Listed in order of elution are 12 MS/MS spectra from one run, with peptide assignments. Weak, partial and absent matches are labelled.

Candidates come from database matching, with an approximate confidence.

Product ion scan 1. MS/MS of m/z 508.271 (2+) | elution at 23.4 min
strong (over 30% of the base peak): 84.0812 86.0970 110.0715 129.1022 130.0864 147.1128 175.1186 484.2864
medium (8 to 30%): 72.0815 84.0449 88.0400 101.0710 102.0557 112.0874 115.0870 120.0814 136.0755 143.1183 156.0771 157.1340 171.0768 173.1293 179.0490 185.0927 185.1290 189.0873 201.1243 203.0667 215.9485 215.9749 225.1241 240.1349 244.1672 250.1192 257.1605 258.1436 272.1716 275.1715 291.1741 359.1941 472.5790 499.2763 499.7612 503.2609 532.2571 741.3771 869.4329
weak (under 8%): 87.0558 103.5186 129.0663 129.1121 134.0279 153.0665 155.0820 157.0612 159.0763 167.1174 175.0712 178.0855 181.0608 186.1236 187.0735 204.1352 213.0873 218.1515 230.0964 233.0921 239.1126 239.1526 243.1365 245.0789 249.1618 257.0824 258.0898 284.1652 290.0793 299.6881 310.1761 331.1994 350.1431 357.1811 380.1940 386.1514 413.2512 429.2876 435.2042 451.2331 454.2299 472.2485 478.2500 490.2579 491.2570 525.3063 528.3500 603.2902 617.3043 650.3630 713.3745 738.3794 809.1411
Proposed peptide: [Acetyl]-RTIAPC[Carbamidomethyl]QK, likely
Explained peaks: 147.1128 -> y1+, 275.1715 -> y2+, 435.2042 -> y3+, 532.2571 -> y4+, 603.2902 -> y5+, 413.2512 -> b3+, 484.2864 -> b4+, 291.1741 -> b5++, 741.3771 -> b6+, 869.4329 -> b7+, 129.1022 -> y1-H2O+, 130.0864 -> y1-NH3+, 257.1605 -> y2-H2O+, 258.1436 -> y2-NH3+, 272.1716 -> a2+, 713.3745 -> a6+, 499.7612 -> p-NH3++, 386.1514 -> internal-PC[Carbamidomethyl]Q, 84.0449 -> imm(Q-NH3), 84.0812 -> imm(K-NH3), 86.0970 -> imm(L/I), 101.0710 -> imm(Q), 112.0874 -> imm(R-NH3), 129.1121 -> imm(R)

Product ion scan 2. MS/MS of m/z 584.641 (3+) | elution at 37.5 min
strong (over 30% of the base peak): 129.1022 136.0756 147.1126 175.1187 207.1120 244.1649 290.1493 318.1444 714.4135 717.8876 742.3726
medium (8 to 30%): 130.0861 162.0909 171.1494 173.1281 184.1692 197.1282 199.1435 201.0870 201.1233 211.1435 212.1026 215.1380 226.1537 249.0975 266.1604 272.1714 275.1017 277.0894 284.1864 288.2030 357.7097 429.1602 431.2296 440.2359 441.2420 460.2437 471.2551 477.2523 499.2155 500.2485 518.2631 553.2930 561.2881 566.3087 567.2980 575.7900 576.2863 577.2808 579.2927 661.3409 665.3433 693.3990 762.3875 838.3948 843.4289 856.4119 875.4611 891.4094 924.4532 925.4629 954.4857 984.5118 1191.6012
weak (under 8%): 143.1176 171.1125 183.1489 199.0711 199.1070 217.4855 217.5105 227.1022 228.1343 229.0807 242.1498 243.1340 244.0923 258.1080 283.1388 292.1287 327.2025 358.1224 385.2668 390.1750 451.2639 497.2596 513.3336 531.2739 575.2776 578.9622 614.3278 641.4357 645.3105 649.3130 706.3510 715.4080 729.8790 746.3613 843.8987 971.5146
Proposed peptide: [Delta:H(2)C(2)]-YQLSIHKNPNASEPK, probable
Modifications: an acetaldehyde adduct on the N-terminus | Monoisotopic mass: 1750.9002 Da | Backbone bonds with an ion: 12 of 14 | Residues the ladder does not order: Y1-Q2, S12-E13
Explained peaks: 147.1126 -> y1+, 244.1649 -> y2+, 460.2437 -> y4+, 531.2739 -> y5+, 645.3105 -> y6+, 742.3726 -> y7+, 856.4119 -> y8+, 984.5118 -> y9+, 561.2881 -> y10++, 661.3409 -> y12++, 717.8876 -> y13++, 318.1444 -> b2+, 431.2296 -> b3+, 518.2631 -> b4+, 129.1022 -> y1-H2O+, 130.0861 -> y1-NH3+, 226.1537 -> y2-H2O+, 838.3948 -> y8-H2O+, 500.2485 -> b4-H2O+, 614.3278 -> b5-NH3+, 440.2359 -> b7-NH3++, 497.2596 -> b8-NH3++, 746.3613 -> b13-NH3++, 162.0909 -> a1+, 290.1493 -> a2+, 578.9622 -> p-NH3+++, 173.1281 -> internal-LS-CO, 199.1070 -> internal-EP-CO, 201.1233 -> internal-LS, 212.1026 -> internal-NP, 227.1022 -> internal-EP, 242.1498 -> internal-QL, 266.1604 -> internal-HK, 283.1388 -> internal-PNA, 451.2639 -> internal-LSIH, 477.2523 -> internal-HKNP, 499.2155 -> internal-PNASE, 136.0756 -> imm(Y), 579.2927 -> p-NH3+++ isotope

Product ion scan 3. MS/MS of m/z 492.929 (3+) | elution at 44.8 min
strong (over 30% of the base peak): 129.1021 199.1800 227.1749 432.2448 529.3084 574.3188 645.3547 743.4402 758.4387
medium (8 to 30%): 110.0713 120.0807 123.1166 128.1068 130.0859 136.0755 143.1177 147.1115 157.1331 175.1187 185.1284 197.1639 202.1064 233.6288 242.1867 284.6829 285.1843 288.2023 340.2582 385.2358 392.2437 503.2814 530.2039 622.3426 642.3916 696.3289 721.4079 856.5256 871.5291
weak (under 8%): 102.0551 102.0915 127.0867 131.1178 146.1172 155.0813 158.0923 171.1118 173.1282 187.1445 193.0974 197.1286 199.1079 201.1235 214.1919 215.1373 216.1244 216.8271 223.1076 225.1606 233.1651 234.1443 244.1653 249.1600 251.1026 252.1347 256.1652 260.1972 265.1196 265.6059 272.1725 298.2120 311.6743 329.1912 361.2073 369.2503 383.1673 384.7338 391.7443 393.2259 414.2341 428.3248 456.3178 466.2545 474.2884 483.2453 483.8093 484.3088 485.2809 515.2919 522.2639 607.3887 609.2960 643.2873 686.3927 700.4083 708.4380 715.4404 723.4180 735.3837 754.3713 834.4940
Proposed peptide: [Delta:H(2)C(2)]-AGNNM[Oxidation]LLVGVHGPR, unlikely
Explained peaks: 175.1187 -> y1+, 272.1725 -> y2+, 329.1912 -> y3+, 466.2545 -> y4+, 233.6288 -> y4++, 622.3426 -> y6+, 311.6743 -> y6++, 721.4079 -> y7+, 361.2073 -> y7++, 834.4940 -> y8+, 474.2884 -> y9++, 155.0813 -> b2+, 383.1673 -> b4+, 530.2039 -> b5+, 643.2873 -> b6+, 158.0923 -> y1-NH3+, 127.0867 -> a2+, 110.0713 -> imm(H)

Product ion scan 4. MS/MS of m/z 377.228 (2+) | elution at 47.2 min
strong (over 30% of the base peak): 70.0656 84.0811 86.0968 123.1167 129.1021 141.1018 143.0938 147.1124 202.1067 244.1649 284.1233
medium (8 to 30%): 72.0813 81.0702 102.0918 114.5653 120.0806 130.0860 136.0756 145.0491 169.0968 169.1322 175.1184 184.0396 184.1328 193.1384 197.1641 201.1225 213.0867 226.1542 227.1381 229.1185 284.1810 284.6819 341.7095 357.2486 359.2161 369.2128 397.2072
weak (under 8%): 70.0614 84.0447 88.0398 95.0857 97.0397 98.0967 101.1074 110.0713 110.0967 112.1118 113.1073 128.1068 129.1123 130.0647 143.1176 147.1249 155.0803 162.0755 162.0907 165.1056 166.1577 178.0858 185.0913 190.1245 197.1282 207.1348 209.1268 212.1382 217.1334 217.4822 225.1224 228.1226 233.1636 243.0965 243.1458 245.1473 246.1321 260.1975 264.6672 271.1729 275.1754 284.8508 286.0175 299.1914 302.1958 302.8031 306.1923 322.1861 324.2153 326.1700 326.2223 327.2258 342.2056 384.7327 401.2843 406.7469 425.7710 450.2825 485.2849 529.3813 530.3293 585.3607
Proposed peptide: [Delta:H(2)C(2)]-AADILPK, probable
Modifications: an acetaldehyde adduct on the N-terminus | Monoisotopic mass: 752.4432 Da | Backbone bonds with an ion: 5 of 6 | Residues the ladder does not order: A1-A2
Explained peaks: 147.1124 -> y1+, 244.1649 -> y2+, 357.2486 -> y3+, 585.3607 -> y5+, 169.0968 -> b2+, 284.1233 -> b3+, 397.2072 -> b4+, 129.1021 -> y1-H2O+, 130.0860 -> y1-NH3+, 226.1542 -> y2-H2O+, 227.1381 -> y2-NH3+, 284.1810 -> y5-H2O++, 141.1018 -> a2+, 369.2128 -> a4+, 70.0656 -> imm(P), 84.0811 -> imm(K-NH3), 86.0968 -> imm(L/I), 88.0398 -> imm(D), 101.1074 -> imm(K)

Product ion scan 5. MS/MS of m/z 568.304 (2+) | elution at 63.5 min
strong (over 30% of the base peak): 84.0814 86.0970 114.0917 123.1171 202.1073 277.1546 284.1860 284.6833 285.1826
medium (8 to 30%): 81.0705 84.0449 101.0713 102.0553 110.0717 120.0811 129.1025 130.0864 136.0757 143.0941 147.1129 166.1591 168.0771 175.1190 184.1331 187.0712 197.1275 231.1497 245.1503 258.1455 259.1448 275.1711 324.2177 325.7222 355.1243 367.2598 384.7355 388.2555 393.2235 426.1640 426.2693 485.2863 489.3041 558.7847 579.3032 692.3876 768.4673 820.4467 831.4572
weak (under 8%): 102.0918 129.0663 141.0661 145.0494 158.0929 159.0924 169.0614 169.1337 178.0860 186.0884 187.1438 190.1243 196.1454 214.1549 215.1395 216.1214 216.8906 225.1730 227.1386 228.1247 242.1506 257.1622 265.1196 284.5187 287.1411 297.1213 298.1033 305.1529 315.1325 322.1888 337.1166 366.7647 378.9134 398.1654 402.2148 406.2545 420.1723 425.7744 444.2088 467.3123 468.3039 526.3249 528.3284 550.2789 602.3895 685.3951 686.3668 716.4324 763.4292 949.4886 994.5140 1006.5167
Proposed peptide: [Acetyl]-VYDNLTLQK, likely
Explained peaks: 147.1129 -> y1+, 275.1711 -> y2+, 388.2555 -> y3+, 489.3041 -> y4+, 602.3895 -> y5+, 716.4324 -> y6+, 831.4572 -> y7+, 994.5140 -> y8+, 305.1529 -> b2+, 420.1723 -> b3+, 129.1025 -> y1-H2O+, 130.0864 -> y1-NH3+, 257.1622 -> y2-H2O+, 258.1455 -> y2-NH3+, 287.1411 -> b2-H2O+, 114.0917 -> a1+, 277.1546 -> a2+, 444.2088 -> internal-DNLT, 84.0449 -> imm(Q-NH3), 84.0814 -> imm(K-NH3), 86.0970 -> imm(L/I), 101.0713 -> imm(Q), 136.0757 -> imm(Y)

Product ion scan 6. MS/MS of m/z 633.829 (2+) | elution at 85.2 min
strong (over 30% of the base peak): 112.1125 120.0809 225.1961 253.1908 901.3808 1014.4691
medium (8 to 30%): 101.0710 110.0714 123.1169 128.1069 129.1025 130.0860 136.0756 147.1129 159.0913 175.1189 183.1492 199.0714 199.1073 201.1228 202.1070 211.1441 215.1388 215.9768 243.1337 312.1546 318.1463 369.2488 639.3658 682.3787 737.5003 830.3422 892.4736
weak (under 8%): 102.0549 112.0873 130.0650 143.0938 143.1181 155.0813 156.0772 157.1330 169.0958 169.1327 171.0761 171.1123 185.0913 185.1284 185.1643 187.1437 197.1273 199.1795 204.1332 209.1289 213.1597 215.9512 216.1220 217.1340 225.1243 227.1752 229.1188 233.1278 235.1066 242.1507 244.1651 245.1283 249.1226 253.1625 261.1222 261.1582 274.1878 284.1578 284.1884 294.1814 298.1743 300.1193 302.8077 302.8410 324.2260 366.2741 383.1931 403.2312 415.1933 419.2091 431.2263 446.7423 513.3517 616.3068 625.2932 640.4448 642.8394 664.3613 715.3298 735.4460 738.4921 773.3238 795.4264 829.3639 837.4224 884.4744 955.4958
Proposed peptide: [Delta:H(2)C(2)]-LIIAGTSC[Carbamidomethyl]YSR, likely
Explained peaks: 175.1189 -> y1+, 773.3238 -> y6+, 830.3422 -> y7+, 901.3808 -> y8+, 1014.4691 -> y9+, 253.1908 -> b2+, 366.2741 -> b3+, 112.1125 -> a1+, 225.1961 -> a2+, 242.1507 -> internal-IAG, 112.0873 -> imm(R-NH3), 136.0756 -> imm(Y)

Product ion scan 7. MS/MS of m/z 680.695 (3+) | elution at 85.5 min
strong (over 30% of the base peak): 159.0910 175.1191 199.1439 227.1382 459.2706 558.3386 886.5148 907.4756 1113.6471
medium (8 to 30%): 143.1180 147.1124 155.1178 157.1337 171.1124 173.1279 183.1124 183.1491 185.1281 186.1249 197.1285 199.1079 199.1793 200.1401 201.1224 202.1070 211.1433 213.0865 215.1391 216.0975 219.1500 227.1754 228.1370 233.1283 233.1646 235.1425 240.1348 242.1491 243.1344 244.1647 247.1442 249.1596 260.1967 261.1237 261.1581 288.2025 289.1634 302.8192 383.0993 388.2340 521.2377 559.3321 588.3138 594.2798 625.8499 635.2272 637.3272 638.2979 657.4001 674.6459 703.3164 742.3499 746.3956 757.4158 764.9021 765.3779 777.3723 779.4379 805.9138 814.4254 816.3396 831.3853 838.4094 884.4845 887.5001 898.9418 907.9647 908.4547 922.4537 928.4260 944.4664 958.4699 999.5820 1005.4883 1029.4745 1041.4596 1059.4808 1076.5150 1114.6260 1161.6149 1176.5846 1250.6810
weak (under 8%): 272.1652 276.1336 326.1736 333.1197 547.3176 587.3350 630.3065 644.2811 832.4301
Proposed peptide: [Delta:H(2)C(2)]-TVWVDYHNITQVVAVGGR, likely
Explained peaks: 175.1191 -> y1+, 289.1634 -> y3+, 388.2340 -> y4+, 459.2706 -> y5+, 558.3386 -> y6+, 657.4001 -> y7+, 886.5148 -> y9+, 999.5820 -> y10+, 1113.6471 -> y11+, 1250.6810 -> y12+, 625.8499 -> y12++, 764.9021 -> y14++, 814.4254 -> y15++, 907.4756 -> y16++, 227.1382 -> b2+, 1041.4596 -> b8+, 521.2377 -> b8++, 805.9138 -> y15-NH3++, 898.9418 -> y16-NH3++, 199.1439 -> a2+, 159.0910 -> imm(W)

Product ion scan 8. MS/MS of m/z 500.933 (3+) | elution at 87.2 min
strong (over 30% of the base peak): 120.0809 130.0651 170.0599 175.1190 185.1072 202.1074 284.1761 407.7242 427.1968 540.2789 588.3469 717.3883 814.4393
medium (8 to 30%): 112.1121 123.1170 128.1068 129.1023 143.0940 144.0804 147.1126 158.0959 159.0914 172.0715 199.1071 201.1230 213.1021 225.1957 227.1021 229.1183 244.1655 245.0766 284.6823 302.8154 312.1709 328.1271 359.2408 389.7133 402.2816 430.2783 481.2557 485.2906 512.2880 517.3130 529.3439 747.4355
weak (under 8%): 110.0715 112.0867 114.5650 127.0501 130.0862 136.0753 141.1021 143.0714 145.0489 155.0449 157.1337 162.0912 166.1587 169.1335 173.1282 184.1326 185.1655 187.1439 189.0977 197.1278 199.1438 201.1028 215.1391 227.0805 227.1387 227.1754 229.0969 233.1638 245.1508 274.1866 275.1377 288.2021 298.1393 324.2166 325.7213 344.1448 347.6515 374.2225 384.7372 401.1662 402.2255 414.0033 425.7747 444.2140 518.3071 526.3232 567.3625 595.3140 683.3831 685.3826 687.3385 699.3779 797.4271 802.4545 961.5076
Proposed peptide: [Delta:H(2)C(2)]-VWDLFPEADKVR, probable
Modifications: an acetaldehyde adduct on the N-terminus | Monoisotopic mass: 1499.7773 Da | Backbone bonds with an ion: 10 of 11 | Residues the ladder does not order: V1-W2
Explained peaks: 175.1190 -> y1+, 274.1866 -> y2+, 402.2816 -> y3+, 517.3130 -> y4+, 588.3469 -> y5+, 717.3883 -> y6+, 814.4393 -> y7+, 407.7242 -> y7++, 961.5076 -> y8+, 481.2557 -> y8++, 595.3140 -> y10++, 312.1709 -> b2+, 427.1968 -> b3+, 540.2789 -> b4+, 699.3779 -> y6-H2O+, 284.1761 -> a2+, 512.2880 -> a4+, 199.1071 -> internal-PE-CO, 201.1230 -> internal-DL-CO, 227.1021 -> internal-PE, 229.1183 -> internal-DL, 298.1393 -> internal-PEA, 112.0867 -> imm(R-NH3), 120.0809 -> imm(F), 159.0914 -> imm(W)

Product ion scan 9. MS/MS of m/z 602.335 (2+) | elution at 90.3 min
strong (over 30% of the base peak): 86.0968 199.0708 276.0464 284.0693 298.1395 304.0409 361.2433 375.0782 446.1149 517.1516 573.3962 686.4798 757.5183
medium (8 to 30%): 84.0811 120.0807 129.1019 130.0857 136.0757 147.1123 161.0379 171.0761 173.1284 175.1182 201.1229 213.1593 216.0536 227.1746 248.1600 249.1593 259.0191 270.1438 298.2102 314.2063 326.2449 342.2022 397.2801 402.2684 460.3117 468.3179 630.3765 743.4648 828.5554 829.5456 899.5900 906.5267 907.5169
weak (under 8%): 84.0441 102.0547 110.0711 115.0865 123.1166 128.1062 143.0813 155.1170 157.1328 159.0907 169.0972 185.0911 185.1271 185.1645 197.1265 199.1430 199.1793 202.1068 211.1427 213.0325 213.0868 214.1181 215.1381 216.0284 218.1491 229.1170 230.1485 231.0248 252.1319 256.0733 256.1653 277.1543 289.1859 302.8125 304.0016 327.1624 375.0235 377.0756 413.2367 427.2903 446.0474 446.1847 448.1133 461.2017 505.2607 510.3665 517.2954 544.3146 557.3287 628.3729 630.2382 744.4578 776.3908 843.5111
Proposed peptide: [Delta:H(2)C(2)]-DGVYILDLAAK, likely
Explained peaks: 147.1123 -> y1+, 218.1491 -> y2+, 289.1859 -> y3+, 402.2684 -> y4+, 517.2954 -> y5+, 630.3765 -> y6+, 743.4648 -> y7+, 906.5267 -> y8+, 199.0708 -> b2+, 298.1395 -> b3+, 461.2017 -> b4+, 129.1019 -> y1-H2O+, 130.0857 -> y1-NH3+, 201.1229 -> y2-NH3+, 171.0761 -> a2+, 270.1438 -> a3+, 256.1653 -> internal-LAA, 342.2022 -> internal-ILD, 413.2367 -> internal-LDLA, 505.2607 -> internal-YILD, 84.0811 -> imm(K-NH3), 86.0968 -> imm(L/I), 136.0757 -> imm(Y)

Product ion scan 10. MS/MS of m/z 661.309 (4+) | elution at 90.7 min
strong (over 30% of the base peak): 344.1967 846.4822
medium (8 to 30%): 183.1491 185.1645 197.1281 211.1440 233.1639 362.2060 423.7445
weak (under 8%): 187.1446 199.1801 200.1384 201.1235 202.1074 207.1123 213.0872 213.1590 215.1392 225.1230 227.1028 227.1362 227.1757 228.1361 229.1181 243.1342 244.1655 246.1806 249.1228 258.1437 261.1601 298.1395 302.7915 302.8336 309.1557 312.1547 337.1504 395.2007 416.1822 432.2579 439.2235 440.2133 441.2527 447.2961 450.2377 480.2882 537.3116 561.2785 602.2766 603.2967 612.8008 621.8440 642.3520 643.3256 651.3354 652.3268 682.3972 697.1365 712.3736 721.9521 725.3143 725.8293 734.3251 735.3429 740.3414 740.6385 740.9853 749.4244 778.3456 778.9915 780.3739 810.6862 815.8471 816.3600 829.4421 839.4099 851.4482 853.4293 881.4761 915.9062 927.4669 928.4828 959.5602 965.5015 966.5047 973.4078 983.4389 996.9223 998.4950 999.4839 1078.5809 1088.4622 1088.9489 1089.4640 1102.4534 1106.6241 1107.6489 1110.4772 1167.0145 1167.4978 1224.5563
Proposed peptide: VIPLGGDC[Carbamidomethyl]TVYPVFVNEAAYYEK + a calcium ion in place of two protons (+37.947 Da) (site open), unlikely
Explained peaks: 439.2235 -> y3+, 602.2766 -> y4+, 734.3251 -> y12++, 815.8471 -> y13++, 915.9062 -> y15++, 1110.4772 -> y19++, 1167.0145 -> y20++, 213.1590 -> b2+, 258.1437 -> y2-H2O+, 725.3143 -> y12-H2O++, 185.1645 -> a2+

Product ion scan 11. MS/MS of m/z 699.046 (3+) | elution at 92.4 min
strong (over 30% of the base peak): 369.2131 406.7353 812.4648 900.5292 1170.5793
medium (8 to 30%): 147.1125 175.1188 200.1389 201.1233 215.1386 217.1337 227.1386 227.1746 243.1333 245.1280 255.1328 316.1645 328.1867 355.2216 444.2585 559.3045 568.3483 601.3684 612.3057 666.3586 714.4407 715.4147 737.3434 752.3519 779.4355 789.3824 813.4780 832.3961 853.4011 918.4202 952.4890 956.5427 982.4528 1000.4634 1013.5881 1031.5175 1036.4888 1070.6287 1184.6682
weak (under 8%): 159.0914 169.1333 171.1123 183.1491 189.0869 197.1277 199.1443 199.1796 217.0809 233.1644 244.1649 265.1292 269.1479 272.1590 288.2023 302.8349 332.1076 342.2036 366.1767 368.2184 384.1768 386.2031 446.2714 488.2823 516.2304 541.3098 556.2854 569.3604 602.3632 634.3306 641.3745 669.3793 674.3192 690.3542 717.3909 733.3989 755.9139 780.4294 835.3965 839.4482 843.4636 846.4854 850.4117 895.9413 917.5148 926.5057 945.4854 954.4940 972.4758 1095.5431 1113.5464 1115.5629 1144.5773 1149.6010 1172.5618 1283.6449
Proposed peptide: DTDIAVHTFLGIPFAKPPVG, confident
Modifications: none | Monoisotopic mass: 2094.1150 Da | Backbone bonds with an ion: 13 of 19 | Residues the ladder does not order: D1-T2, I4-A5, V6-H7, A15-K16, P18-G20
Explained peaks: 272.1590 -> y3+, 369.2131 -> y4+, 568.3483 -> y6+, 715.4147 -> y7+, 812.4648 -> y8+, 406.7353 -> y8++, 217.0809 -> b2+, 332.1076 -> b3+, 516.2304 -> b5+, 752.3519 -> b7+, 853.4011 -> b8+, 1000.4634 -> b9+, 1113.5464 -> b10+, 1170.5793 -> b11+, 1283.6449 -> b12+, 835.3965 -> b8-H2O+, 982.4528 -> b9-H2O+, 1095.5431 -> b10-H2O+, 952.4890 -> b18-NH3++, 189.0869 -> a2+, 972.4758 -> a9+, 316.1645 -> internal-PFA, 444.2585 -> internal-PFAK, 541.3098 -> internal-PFAKP

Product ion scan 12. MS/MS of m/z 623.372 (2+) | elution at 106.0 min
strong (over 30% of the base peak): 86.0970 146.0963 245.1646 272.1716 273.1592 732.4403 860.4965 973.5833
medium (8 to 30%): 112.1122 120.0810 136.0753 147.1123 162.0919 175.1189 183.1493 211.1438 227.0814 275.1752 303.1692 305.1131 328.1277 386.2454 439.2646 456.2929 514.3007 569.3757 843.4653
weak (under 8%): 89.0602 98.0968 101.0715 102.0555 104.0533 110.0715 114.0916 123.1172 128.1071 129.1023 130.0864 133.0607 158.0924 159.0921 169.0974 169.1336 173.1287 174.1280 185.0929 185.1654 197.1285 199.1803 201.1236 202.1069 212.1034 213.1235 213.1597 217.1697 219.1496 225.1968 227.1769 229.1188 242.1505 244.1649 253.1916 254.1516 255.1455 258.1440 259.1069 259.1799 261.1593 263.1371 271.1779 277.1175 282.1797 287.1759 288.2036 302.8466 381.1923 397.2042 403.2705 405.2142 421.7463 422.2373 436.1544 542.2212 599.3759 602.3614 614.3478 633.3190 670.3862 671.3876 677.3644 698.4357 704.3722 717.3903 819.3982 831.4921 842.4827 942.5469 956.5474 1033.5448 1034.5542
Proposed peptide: [Delta:H(2)C(2)]-VFLQYLPAIR, likely
Explained peaks: 175.1189 -> y1+, 288.2036 -> y2+, 456.2929 -> y4+, 569.3757 -> y5+, 732.4403 -> y6+, 860.4965 -> y7+, 973.5833 -> y8+, 273.1592 -> b2+, 386.2454 -> b3+, 514.3007 -> b4+, 677.3644 -> b5+, 158.0924 -> y1-NH3+, 271.1779 -> y2-NH3+, 439.2646 -> y4-NH3+, 843.4653 -> y7-NH3+, 422.2373 -> y7-NH3++, 956.5474 -> y8-NH3+, 255.1455 -> b2-H2O+, 98.0968 -> a1+, 245.1646 -> a2+, 169.0974 -> internal-PA, 183.1493 -> internal-LP-CO, 211.1438 -> internal-LP, 242.1505 -> internal-LQ, 261.1593 -> internal-FL, 282.1797 -> internal-LPA, 405.2142 -> internal-LQY, 86.0970 -> imm(L/I), 101.0715 -> imm(Q), 120.0810 -> imm(F), 136.0753 -> imm(Y)

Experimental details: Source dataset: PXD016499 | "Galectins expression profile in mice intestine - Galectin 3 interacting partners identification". The biological source of the sample is Mus musculus. Jejunum enterocyte lysates (Triton X-100/NP40); lactose-agarose pull-down with on-bead trypsin/LysC digestion, or Gal3-His Ni-NTA pull-down, SDS-PAGE band, in-gel digestion, StageTip desalting; nanoLC-MS/MS on Q Exactive HF-X or Orbitrap Fusion. Experimental condition: strain: C57BL/6; material: jejunum enterocytes. Digest: trypsin. Peptides were fragmented with HCD.